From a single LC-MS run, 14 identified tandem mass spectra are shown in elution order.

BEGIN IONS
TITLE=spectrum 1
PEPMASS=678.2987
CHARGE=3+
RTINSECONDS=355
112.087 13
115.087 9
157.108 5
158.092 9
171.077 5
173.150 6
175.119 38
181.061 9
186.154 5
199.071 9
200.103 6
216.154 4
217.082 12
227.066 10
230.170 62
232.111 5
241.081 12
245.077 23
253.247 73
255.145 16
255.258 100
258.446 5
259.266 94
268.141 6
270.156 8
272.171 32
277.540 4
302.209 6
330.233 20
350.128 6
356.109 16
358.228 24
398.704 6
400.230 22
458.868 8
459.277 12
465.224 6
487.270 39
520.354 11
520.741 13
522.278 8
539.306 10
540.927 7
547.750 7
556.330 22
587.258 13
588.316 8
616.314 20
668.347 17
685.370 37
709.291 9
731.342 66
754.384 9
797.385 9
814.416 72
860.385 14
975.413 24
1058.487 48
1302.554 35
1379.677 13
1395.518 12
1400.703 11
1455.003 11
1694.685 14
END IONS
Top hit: (tmt)-QEEDEDEDEERQPR (prob. 0.99)
Modifications: a TMT 6/10/11-plex tag on the N-terminus | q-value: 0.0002 | Protein match: Legumin A2 (LEGA2, P15838)
Peak labels: 112.087 = Imm-R-NH3, 157.108 = y1-H2O, 158.092 = y1-NH3, 175.119 = y1, 217.082 = internal ED-CO, 227.066 = internal ED-H2O, 230.170 = tag ion, 245.077 = internal ED, 255.145 = y2-NH3, 270.156 = y4-NH3 2+, 272.171 = y2, 330.233 = a1, 358.228 = b1, 398.704 = y6-H2O 2+, 400.230 = y3, 459.277 = a2, 465.224 = y7 2+, 487.270 = b2, 520.741 = y8-H2O 2+, 539.306 = y4-NH3, 556.330 = y4, 587.258 = y9 2+, 588.316 = a3, 616.314 = b3, 668.347 = y5-NH3, 685.370 = y5, 709.291 = y11 2+, 731.342 = b4, 797.385 = y6-NH3, 814.416 = y6, 860.385 = b5, 975.413 = b6, 1058.487 = y8, 1302.554 = y10

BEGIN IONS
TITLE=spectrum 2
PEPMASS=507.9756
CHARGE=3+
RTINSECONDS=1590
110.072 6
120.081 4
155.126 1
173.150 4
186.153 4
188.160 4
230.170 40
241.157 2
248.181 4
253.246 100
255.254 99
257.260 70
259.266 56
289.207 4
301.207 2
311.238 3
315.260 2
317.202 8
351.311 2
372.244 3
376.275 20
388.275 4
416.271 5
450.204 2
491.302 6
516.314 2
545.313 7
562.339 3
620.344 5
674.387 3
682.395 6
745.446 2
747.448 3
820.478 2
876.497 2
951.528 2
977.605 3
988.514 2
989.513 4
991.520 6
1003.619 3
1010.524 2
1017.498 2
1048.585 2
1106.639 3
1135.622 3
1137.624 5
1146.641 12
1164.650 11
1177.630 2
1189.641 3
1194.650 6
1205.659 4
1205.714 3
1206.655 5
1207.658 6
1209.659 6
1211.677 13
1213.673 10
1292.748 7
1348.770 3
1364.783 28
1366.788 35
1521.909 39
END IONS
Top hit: (tmt)-SVEK(tmt)EDK(tmt) (prob. 0.90)
Modifications: a TMT 6/10/11-plex tag on the N-terminus, a TMT 6/10/11-plex tag on K4 and a TMT 6/10/11-plex tag on K7 | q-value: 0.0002
Peak labels: 230.170 = tag ion, 289.207 = a1, 317.202 = b1, 376.275 = y1, 388.275 = a2, 416.271 = b2, 491.302 = y2, 516.314 = b5 2+, 545.313 = b3, 620.344 = y3, 977.605 = y4, 1106.639 = y5, 1146.641 = b6, 1205.714 = y6, 1521.909 = precursor

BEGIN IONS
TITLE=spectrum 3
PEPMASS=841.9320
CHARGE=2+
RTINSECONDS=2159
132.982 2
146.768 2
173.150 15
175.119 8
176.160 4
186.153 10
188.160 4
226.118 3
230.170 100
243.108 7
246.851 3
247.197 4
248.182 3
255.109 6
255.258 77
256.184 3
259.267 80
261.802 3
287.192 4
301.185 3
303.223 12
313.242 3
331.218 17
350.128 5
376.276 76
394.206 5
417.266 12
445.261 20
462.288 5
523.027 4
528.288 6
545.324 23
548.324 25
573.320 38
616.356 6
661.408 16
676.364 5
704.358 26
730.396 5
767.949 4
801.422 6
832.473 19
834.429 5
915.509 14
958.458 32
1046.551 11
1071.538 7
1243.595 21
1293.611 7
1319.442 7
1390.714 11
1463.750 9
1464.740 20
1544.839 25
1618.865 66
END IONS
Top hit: (tmt)-TNQMM(ox)GNIGDK(tmt) (prob. 0.98)
Modifications: a TMT 6/10/11-plex tag on the N-terminus, oxidation on M5 and a TMT 6/10/11-plex tag on K11 | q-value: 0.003
Peak labels: 230.170 = tag ion, 303.223 = a1, 331.218 = b1, 376.276 = y1, 417.266 = a2, 445.261 = b2, 545.324 = a3, 548.324 = y3, 573.320 = b3, 661.408 = y4, 676.364 = a4, 704.358 = b4, 832.473 = y6, 915.509 = y7-CH4SO, 958.458 = b7-CH4SO, 1046.551 = y8-CH4SO, 1243.595 = b10-CH4SO

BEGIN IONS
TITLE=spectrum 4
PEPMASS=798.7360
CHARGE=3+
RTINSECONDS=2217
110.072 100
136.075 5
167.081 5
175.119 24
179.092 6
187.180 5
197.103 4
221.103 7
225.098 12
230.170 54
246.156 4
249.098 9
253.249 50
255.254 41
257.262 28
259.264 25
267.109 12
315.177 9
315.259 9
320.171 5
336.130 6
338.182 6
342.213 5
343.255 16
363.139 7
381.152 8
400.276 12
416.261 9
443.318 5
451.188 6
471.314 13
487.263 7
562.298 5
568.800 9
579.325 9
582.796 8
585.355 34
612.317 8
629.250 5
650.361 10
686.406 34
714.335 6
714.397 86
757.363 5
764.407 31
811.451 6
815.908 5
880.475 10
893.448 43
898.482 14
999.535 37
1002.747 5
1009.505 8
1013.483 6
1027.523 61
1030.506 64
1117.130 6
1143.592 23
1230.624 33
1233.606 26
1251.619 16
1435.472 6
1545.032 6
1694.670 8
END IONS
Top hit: (tmt)-IGANEPSEHSIHENAYGLAR (prob. 0.99)
Modifications: a TMT 6/10/11-plex tag on the N-terminus | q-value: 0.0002
Peak labels: 110.072 = Imm-H, 136.075 = Imm-Y, 175.119 = y1, 197.103 = internal HS-CO, 225.098 = internal HS, 230.170 = tag ion, 246.156 = y2, 249.098 = internal EH-H2O, 267.109 = internal EH, 315.259 = a1, 320.171 = internal HSI-H2O, 338.182 = internal HSI, 342.213 = y3-NH3, 343.255 = b1, 363.139 = internal HEN-H2O, 381.152 = internal HEN, 400.276 = b2, 416.261 = y4, 443.318 = a3, 471.314 = b3, 562.298 = y5-NH3, 579.325 = y5, 582.796 = b9 2+, 585.355 = b4, 650.361 = y6, 686.406 = a5, 714.397 = b5, 764.407 = y7, 811.451 = b6, 815.908 = b13 2+, 880.475 = b7-H2O, 893.448 = y8, 898.482 = b7, 999.535 = a8, 1013.483 = y9-NH3, 1027.523 = b8, 1030.506 = y9, 1143.592 = y10, 1230.624 = y11, 1233.606 = b10-H2O, 1251.619 = b10

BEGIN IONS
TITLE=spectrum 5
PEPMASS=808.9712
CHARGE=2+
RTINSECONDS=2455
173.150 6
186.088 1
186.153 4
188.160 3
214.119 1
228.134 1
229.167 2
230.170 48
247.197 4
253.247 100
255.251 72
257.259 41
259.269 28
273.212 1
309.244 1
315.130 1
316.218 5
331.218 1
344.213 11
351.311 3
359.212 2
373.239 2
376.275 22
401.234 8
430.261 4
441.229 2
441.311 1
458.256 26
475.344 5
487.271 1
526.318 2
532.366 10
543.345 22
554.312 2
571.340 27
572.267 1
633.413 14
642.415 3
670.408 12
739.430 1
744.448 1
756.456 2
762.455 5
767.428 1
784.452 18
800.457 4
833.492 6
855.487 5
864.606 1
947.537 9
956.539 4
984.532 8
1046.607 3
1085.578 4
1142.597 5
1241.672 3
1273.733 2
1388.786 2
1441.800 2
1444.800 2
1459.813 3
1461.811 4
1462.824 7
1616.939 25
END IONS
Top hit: (tmt)-NGGIVNAETGVK(tmt) (prob. 0.99)
Modifications: a TMT 6/10/11-plex tag on the N-terminus and a TMT 6/10/11-plex tag on K12 | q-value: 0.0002
Peak labels: 228.134 = internal GGI, 230.170 = tag ion, 315.130 = internal NAE, 316.218 = a1, 344.213 = b1, 373.239 = a2, 376.275 = y1, 401.234 = b2, 430.261 = a3, 441.229 = b3-NH3, 458.256 = b3, 475.344 = y2, 532.366 = y3, 543.345 = a4, 554.312 = b4-NH3, 571.340 = b4, 633.413 = y4, 642.415 = a5, 670.408 = b5, 744.448 = y5-H2O, 756.456 = a6, 762.455 = y5, 767.428 = b6-NH3, 784.452 = b6, 800.457 = precursor-NH3 2+, 833.492 = y6, 855.487 = b7, 947.537 = y7, 956.539 = a8, 984.532 = b8, 1046.607 = y8, 1085.578 = b9, 1142.597 = b10, 1241.672 = b11, 1273.733 = y11, 1616.939 = precursor

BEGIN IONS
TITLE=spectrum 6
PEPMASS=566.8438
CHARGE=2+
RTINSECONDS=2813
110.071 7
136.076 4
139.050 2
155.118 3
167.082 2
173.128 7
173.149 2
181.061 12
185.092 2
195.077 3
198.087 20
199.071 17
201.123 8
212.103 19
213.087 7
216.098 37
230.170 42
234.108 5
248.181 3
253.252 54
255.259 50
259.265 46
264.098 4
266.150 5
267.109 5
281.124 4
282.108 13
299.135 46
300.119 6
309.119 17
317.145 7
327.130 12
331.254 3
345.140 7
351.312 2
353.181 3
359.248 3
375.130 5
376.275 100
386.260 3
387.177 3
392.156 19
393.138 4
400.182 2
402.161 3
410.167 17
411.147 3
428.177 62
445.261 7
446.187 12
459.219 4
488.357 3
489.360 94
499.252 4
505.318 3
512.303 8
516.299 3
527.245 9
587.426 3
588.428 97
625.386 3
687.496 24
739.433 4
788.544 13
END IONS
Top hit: (ac)-SSQTVVLK(tmt) (prob. 0.99)
Modifications: acetylation on the N-terminus and a TMT 6/10/11-plex tag on K8 | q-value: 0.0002 | Protein match: HMA domain-containing protein (KIW84_062927, A0A9D5A453)
Peak labels: 173.128 = internal TV-CO, 198.087 = internal SQ-H2O, 199.071 = b2-H2O, 201.123 = internal TV, 216.098 = internal SQ, 230.170 = tag ion, 317.145 = a3, 327.130 = b3-H2O, 345.140 = b3, 359.248 = y1-NH3, 376.275 = y1, 386.260 = y5-NH3 2+, 428.177 = b4-H2O, 446.187 = b4, 489.360 = y2, 527.245 = b5-H2O, 588.428 = y3, 687.496 = y4, 788.544 = y5

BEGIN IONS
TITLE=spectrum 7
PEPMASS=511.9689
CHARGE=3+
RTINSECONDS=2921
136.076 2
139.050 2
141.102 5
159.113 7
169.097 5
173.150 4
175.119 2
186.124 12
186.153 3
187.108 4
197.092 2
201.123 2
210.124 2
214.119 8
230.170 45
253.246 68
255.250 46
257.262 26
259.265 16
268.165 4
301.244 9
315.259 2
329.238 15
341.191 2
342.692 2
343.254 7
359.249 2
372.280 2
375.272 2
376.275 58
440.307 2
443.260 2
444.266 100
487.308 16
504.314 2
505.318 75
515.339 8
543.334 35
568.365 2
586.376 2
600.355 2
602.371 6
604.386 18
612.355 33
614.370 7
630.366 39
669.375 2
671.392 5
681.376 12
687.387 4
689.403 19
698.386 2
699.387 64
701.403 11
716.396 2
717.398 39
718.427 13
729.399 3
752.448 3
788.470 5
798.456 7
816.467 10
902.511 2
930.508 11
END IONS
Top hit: (tmt)-VDVSSVNVEK(tmt) (prob. 0.99)
Modifications: a TMT 6/10/11-plex tag on the N-terminus and a TMT 6/10/11-plex tag on K10 | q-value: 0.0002 | Protein match: 60S ribosomal protein L6 (KIW84_052090, A0A9D4WR70)
Peak labels: 159.113 = internal VS-CO, 169.097 = internal VS-H2O, 186.124 = internal VN-CO, 187.108 = internal VS, 214.119 = internal VN, 230.170 = tag ion, 301.244 = a1, 329.238 = b1, 359.249 = y1-NH3, 376.275 = y1, 444.266 = b2, 487.308 = y2-H2O, 505.318 = y2, 515.339 = a3, 543.334 = b3, 586.376 = y3-H2O, 602.371 = a4, 604.386 = y3, 612.355 = b4-H2O, 630.366 = b4, 689.403 = a5, 699.387 = b5-H2O, 701.403 = y4-NH3, 717.398 = b5, 718.427 = y4, 788.470 = a6, 798.456 = b6-H2O, 816.467 = b6, 902.511 = a7, 930.508 = b7

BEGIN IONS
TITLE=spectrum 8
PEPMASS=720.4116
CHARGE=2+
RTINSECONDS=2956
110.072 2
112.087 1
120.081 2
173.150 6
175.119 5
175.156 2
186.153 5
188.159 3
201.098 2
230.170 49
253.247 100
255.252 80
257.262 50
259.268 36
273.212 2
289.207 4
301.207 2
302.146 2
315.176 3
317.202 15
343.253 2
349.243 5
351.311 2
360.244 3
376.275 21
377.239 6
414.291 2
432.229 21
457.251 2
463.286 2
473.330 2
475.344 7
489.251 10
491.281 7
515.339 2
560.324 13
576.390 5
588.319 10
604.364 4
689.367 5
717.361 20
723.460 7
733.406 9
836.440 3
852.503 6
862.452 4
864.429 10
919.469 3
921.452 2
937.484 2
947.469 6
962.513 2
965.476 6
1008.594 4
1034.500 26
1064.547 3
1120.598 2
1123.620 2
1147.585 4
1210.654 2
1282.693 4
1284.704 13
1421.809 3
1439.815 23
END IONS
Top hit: (tmt)-SDGVEFTVK(tmt) (prob. 0.99)
Modifications: a TMT 6/10/11-plex tag on the N-terminus and a TMT 6/10/11-plex tag on K9 | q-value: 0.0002 | Protein match: peptidylprolyl isomerase (KIW84_046116, A0A9D4XQM5)
Peak labels: 120.081 = Imm-F, 230.170 = tag ion, 289.207 = a1, 317.202 = b1, 376.275 = y1, 432.229 = b2, 475.344 = y2, 489.251 = b3, 560.324 = a4, 576.390 = y3, 588.319 = b4, 689.367 = a5, 717.361 = b5, 723.460 = y4, 836.440 = a6, 852.503 = y5, 864.429 = b6, 937.484 = a7, 947.469 = b7-H2O, 965.476 = b7, 1008.594 = y7, 1064.547 = b8, 1123.620 = y8, 1439.815 = precursor

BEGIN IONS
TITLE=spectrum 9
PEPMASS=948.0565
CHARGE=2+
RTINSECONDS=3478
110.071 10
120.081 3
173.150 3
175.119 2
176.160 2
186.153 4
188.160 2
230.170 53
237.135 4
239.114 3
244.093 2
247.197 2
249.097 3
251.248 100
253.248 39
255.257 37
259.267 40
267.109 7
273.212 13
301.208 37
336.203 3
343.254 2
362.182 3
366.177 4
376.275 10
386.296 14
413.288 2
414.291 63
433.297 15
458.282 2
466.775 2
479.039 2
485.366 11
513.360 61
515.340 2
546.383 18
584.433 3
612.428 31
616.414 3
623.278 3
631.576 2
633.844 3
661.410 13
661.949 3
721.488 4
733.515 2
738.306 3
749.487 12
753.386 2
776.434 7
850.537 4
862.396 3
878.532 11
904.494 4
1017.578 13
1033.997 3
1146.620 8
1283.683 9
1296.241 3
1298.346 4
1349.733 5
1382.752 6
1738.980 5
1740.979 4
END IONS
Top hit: (tmt)-ALVVHELQDDLGK(tmt) (prob. 0.99)
Modifications: a TMT 6/10/11-plex tag on the N-terminus and a TMT 6/10/11-plex tag on K13 | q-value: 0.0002
Peak labels: 110.071 = Imm-H, 230.170 = tag ion, 237.135 = internal VH, 239.114 = internal HE-CO, 244.093 = internal QD, 249.097 = internal HE-H2O, 267.109 = internal HE, 273.212 = a1, 301.208 = b1, 336.203 = internal VVH, 366.177 = internal VHE, 376.275 = y1, 386.296 = a2, 414.291 = b2, 433.297 = y2, 485.366 = a3, 513.360 = b3, 546.383 = y3, 584.433 = a4, 612.428 = b4, 661.410 = y4, 721.488 = a5, 749.487 = b5, 776.434 = y5, 850.537 = a6, 878.532 = b6, 904.494 = y6, 1017.578 = y7, 1146.620 = y8, 1283.683 = y9, 1349.733 = b10, 1382.752 = y10

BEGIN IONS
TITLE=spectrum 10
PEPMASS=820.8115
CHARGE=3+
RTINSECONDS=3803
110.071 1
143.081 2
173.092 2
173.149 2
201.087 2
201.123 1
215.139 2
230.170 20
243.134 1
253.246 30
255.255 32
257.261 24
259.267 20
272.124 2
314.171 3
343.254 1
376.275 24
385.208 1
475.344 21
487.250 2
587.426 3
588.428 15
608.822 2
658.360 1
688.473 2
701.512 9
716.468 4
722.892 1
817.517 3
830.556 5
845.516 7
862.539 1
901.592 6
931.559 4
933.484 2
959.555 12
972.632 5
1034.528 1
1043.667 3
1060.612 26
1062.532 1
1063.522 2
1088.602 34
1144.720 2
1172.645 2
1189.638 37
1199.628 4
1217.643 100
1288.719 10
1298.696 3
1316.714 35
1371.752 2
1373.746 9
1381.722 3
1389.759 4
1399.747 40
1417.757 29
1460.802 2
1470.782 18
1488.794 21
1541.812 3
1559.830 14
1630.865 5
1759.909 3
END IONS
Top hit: (tmt)-K(tmt)EENEEVTAAAELLVK(tmt) (prob. 0.99)
Modifications: a TMT 6/10/11-plex tag on the N-terminus, a TMT 6/10/11-plex tag on K1 and a TMT 6/10/11-plex tag on K16 | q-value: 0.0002 | Protein match: Ran-binding protein 1 c (KIW84_012648, A0A9D5BI24)
Peak labels: 143.081 = internal AA, 173.092 = internal TA, 201.087 = internal AE, 201.123 = internal VT, 215.139 = internal EL-CO, 230.170 = tag ion, 243.134 = internal EL, 272.124 = internal AAE, 314.171 = internal AEL, 376.275 = y1, 385.208 = internal AAEL, 475.344 = y2, 587.426 = b1, 588.428 = y3, 688.473 = a2, 701.512 = y4, 716.468 = b2, 817.517 = a3, 830.556 = y5, 845.516 = b3, 901.592 = y6, 931.559 = a4, 959.555 = b4, 972.632 = y7, 1043.667 = y8, 1088.602 = b5, 1144.720 = y9, 1189.638 = a6, 1199.628 = b6-H2O, 1217.643 = b6, 1288.719 = a7, 1298.696 = b7-H2O, 1316.714 = b7, 1389.759 = a8, 1399.747 = b8-H2O, 1417.757 = b8, 1460.802 = a9, 1470.782 = b9-H2O, 1488.794 = b9, 1541.812 = b10-H2O, 1559.830 = b10, 1630.865 = b11, 1759.909 = b12

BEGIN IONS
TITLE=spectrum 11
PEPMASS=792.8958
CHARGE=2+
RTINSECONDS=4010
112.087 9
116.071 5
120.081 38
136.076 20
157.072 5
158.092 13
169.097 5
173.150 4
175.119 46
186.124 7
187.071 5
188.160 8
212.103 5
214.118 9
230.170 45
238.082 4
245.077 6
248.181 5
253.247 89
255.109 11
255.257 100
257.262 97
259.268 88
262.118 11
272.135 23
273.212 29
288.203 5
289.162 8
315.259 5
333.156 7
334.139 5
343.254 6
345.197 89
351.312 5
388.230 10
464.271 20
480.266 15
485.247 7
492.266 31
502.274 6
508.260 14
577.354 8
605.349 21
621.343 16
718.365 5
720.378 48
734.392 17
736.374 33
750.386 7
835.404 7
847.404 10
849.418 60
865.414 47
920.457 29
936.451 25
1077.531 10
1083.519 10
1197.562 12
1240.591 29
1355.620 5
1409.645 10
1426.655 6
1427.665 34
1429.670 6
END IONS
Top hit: (tmt)-DYLEDAFNVNR (prob. 0.99)
Modifications: a TMT 6/10/11-plex tag on the N-terminus | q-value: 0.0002 | Protein match: Legumin A (LEGA, P02857)
Peak labels: 112.087 = Imm-R-NH3, 120.081 = Imm-F, 136.076 = Imm-Y, 158.092 = y1-NH3, 175.119 = y1, 230.170 = tag ion, 272.135 = y2-NH3, 289.162 = y2, 333.156 = internal AFN, 334.139 = internal DAF, 345.197 = b1, 388.230 = y3, 480.266 = a2, 485.247 = y4-NH3, 502.274 = y4, 508.260 = b2, 621.343 = b3, 720.378 = y6, 750.386 = b4, 835.404 = y7, 847.404 = b5-H2O, 865.414 = b5, 936.451 = b6, 1077.531 = y9, 1083.519 = b7, 1197.562 = b8, 1240.591 = y10

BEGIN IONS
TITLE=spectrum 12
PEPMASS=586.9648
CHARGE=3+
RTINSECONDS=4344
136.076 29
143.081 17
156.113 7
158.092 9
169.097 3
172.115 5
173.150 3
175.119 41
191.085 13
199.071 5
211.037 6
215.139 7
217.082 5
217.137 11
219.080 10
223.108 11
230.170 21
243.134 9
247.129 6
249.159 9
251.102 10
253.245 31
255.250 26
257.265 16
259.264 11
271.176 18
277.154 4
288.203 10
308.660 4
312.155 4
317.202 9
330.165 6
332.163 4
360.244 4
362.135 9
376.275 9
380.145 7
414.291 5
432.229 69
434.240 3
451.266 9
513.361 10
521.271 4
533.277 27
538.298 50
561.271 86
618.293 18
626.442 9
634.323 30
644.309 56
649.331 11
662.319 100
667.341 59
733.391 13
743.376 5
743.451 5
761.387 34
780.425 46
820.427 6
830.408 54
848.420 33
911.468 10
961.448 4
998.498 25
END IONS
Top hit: (tmt)-SDETVSMIESYLR (prob. 0.99)
Modifications: a TMT 6/10/11-plex tag on the N-terminus | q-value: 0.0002 | Protein match: Aconitate hydratase (KIW84_024425, A0A9D4YK54)
Peak labels: 136.076 = Imm-Y, 158.092 = y1-NH3, 175.119 = y1, 191.085 = internal SM-CO, 199.071 = internal ES-H2O, 215.139 = internal IE-CO, 217.082 = internal ES, 219.080 = internal SM, 223.108 = internal SY-CO, 230.170 = tag ion, 243.134 = internal IE, 249.159 = internal YL-CO, 251.102 = internal SY, 271.176 = y2-NH3, 277.154 = internal YL, 288.203 = y2, 312.155 = internal ETV-H2O, 317.202 = b1, 330.165 = internal ETV, 332.163 = internal SMI, 362.135 = internal ESY-H2O, 380.145 = internal ESY, 432.229 = b2, 434.240 = y3-NH3, 451.266 = y3, 521.271 = y4-NH3, 533.277 = a3, 538.298 = y4, 561.271 = b3, 634.323 = a4, 644.309 = b4-H2O, 649.331 = y5-H2O, 662.319 = b4, 667.341 = y5, 733.391 = a5, 743.376 = b5-H2O, 761.387 = b5, 780.425 = y6, 820.427 = a6, 830.408 = b6-H2O, 848.420 = b6, 911.468 = y7, 961.448 = b7-H2O, 998.498 = y8

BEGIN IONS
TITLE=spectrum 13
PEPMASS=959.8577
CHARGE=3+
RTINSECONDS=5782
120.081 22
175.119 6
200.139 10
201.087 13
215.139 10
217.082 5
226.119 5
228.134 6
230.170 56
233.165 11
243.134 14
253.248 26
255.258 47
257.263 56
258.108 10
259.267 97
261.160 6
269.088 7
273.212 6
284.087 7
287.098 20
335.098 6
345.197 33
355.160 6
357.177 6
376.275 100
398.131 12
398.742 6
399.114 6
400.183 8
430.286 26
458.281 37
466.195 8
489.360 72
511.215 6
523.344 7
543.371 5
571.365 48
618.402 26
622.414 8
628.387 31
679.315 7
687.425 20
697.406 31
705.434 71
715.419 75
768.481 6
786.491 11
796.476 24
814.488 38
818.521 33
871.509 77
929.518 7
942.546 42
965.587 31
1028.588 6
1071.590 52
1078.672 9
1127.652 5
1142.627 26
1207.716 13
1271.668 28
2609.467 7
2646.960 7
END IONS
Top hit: (tmt)-DILGSVGAEAEDGNIELFLSEIK(tmt) (prob. 0.99)
Modifications: a TMT 6/10/11-plex tag on the N-terminus and a TMT 6/10/11-plex tag on K23 | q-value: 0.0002 | Protein match: Uncharacterized protein (KIW84_062186, A0A9D5A5H5)
Peak labels: 120.081 = Imm-F, 200.139 = internal NI-CO, 201.087 = internal AE, 215.139 = internal IE-CO, 217.082 = internal SE, 228.134 = internal NI, 230.170 = tag ion, 233.165 = internal LF-CO, 243.134 = internal IE, 258.108 = internal GAE, 261.160 = internal LF, 287.098 = internal DGN, 345.197 = b1, 357.177 = internal NIE, 376.275 = y1, 400.183 = internal DGNI, 430.286 = a2, 458.281 = b2, 489.360 = y2, 543.371 = a3, 571.365 = b3, 618.402 = y3, 628.387 = b4, 687.425 = y4-H2O, 697.406 = b5-H2O, 705.434 = y4, 715.419 = b5, 786.491 = a6, 796.476 = b6-H2O, 814.488 = b6, 818.521 = y5, 871.509 = b7, 942.546 = b8, 965.587 = y6, 1071.590 = b9, 1078.672 = y7, 1142.627 = b10, 1207.716 = y8, 1271.668 = b11

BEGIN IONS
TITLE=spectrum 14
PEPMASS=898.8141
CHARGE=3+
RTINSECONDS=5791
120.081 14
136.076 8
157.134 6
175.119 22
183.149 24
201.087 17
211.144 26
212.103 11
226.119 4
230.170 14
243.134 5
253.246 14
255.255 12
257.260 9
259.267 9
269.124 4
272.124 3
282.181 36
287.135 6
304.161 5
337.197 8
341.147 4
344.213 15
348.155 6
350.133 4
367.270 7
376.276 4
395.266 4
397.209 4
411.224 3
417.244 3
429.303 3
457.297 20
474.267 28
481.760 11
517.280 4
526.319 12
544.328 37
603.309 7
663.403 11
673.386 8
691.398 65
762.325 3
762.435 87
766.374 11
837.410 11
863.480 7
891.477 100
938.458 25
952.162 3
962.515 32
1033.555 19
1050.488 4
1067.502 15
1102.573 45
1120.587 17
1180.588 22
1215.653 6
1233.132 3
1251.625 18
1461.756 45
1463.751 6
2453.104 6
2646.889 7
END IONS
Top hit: (tmt)-NLSFAEAASLPLAIETAYEGLER (prob. 0.99)
Modifications: a TMT 6/10/11-plex tag on the N-terminus | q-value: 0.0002 | Protein match: Enoyl reductase (ER) domain-containing protein (KIW84_034988, A0A9D4XZV7)
Peak labels: 120.081 = Imm-F, 136.076 = Imm-Y, 175.119 = y1, 183.149 = internal LP-CO, 201.087 = internal AE, 211.144 = internal LP, 230.170 = tag ion, 243.134 = internal IE, 272.124 = internal AEA, 282.181 = internal PLA, 287.135 = y2-NH3, 304.161 = y2, 344.213 = b1, 348.155 = internal FAE, 350.133 = internal YEG, 395.266 = internal LPLA, 417.244 = y3, 429.303 = a2, 457.297 = b2, 474.267 = y4, 526.319 = b3-H2O, 544.328 = b3, 603.309 = y5, 663.403 = a4, 673.386 = b4-H2O, 691.398 = b4, 762.435 = b5, 766.374 = y6, 837.410 = y7, 863.480 = a6, 891.477 = b6, 938.458 = y8, 962.515 = b7, 1033.555 = b8, 1067.502 = y9, 1102.573 = b9-H2O, 1120.587 = b9, 1180.588 = y10, 1215.653 = b10-H2O, 1251.625 = y11, 1461.756 = y13

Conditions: Sampled organism(s): Lathyrus oleraceus subsp. oleraceus. Conditions of this sample: material: seed protein isolate. The proteins were cleaved with trypsin. Spectra were acquired on Q Exactive.